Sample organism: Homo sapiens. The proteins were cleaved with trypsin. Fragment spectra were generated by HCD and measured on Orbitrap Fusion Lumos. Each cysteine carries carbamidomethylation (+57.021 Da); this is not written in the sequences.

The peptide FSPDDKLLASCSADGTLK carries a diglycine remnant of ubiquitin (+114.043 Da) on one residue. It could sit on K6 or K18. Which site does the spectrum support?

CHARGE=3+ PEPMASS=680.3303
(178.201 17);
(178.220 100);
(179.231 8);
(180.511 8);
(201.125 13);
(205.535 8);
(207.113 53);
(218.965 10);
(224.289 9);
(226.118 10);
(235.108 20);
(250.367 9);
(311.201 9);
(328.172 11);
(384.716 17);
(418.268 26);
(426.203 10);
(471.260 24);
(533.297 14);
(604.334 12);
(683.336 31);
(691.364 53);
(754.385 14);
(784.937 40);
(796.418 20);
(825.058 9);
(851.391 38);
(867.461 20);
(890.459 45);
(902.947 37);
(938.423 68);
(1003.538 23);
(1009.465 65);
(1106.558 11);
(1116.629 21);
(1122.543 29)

The signal assigned to y7 at 691.364, y9 at 938.423 and y10 at 1009.465 is compatible with K6 and not with K18. FSPDDK(+114.04)LLASCSADGTLK, with K6 as the site.

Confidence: 99%
Interpreted peaks:
201.13  y4-NH3++
207.11  a2
235.11  b2
418.27  y4
426.20  y8++
471.26  internal DK(+114.04)L
533.30  y5
604.33  y6
683.34  internal PDDK(+114.04)L
691.36  y7
796.42  internal PDDK(+114.04)LL
851.39  y8
902.95  y16++
938.42  y9
1009.47  y10
1122.54  y11